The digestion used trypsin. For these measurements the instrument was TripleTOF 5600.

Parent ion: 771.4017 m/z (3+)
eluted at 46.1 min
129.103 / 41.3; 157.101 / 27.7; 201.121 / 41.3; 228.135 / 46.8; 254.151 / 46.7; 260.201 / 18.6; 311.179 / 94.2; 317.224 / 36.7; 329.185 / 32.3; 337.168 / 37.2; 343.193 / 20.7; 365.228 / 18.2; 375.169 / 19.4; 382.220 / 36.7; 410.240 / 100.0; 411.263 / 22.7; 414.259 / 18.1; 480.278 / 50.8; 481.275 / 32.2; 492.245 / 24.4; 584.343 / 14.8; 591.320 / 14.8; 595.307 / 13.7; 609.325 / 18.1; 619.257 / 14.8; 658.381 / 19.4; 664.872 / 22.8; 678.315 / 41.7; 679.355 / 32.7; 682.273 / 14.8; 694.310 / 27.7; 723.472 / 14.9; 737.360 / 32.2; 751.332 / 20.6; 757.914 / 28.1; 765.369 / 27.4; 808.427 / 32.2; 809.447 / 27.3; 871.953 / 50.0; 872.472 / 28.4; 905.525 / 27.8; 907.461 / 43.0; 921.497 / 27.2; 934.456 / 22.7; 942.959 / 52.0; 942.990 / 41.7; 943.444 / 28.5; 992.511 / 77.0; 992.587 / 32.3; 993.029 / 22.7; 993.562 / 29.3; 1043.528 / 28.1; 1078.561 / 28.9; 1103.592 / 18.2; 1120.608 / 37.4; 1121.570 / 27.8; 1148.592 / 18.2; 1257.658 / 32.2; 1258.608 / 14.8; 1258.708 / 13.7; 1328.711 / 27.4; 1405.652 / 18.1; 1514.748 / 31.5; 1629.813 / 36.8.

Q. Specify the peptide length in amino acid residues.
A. Length: 23 residues.

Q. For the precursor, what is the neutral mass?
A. Neutral mass = 3 × (m/z − 1.00728) = 2311.183 Da.

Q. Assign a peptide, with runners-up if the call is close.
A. GVATVAALDADAHQALAQEYGIK (near certain)

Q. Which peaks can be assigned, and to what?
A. 410.24 b5-H2O; 311.18 b4-H2O; 992.51 y9; 480.28 y4; 871.95 y16^2; 228.14 b3; 907.46 y17^2; 942.99 y18^2; 129.10 a2; 201.12 internal TV; 1120.61 y10; 337.17 internal AHQ; 1629.81 y15; 317.22 y3; 329.19 b4; 481.28 b6-H2O; 737.36 y6; 808.43 y7; 1257.66 y11; 1514.75 y14; 1078.56 y21^2; 757.91 y14^2; 157.10 b2; 765.37 precursor-H2O^3; 1328.71 y12; 921.50 y8; 664.87 y12^2; 934.46 y18-NH3^2; 260.20 y2; 1103.59 y10-NH3; 609.33 y5; 591.32 y5-H2O

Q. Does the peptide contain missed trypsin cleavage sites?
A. None were missed.

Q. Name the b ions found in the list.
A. b2, b3 and b4.